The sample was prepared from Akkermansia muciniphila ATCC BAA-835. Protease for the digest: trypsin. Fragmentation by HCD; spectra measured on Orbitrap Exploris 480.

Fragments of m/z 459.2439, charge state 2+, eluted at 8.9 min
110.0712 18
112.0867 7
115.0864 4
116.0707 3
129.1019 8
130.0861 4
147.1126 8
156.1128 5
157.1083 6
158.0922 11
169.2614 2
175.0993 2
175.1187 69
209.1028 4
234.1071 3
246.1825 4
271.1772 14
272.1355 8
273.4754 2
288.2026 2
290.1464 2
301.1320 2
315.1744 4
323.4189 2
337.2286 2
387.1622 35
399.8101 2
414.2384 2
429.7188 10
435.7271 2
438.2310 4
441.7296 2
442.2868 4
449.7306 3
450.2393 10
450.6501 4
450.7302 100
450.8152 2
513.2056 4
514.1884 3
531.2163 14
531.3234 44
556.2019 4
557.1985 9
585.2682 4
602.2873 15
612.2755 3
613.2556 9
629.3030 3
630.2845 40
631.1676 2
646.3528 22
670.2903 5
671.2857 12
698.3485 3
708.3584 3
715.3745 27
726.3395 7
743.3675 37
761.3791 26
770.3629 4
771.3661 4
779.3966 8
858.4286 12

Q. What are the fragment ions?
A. 175.1187 [y1]; 288.2026 [y2]; 531.3234 [y5]; 646.3528 [y6]; 761.3791 [y7]; 272.1355 [b2]; 387.1622 [b3]; 531.2163 [b5]; 630.2845 [b6]; 743.3675 [b7]; 157.1083 [y1-H2O]; 158.0922 [y1-NH3]; 271.1772 [y2-NH3]; 513.2056 [b5-H2O]; 514.1884 [b5-NH3]; 612.2755 [b6-H2O]; 613.2556 [b6-NH3]; 726.3395 [b7-NH3]; 602.2873 [a6]; 715.3745 [a7]; 450.2393 [precursor-H2O++]; 450.7302 [precursor-NH3++]; 112.0867 [imm. R-NH3]

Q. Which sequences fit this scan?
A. RDDGSVLR, probability 99%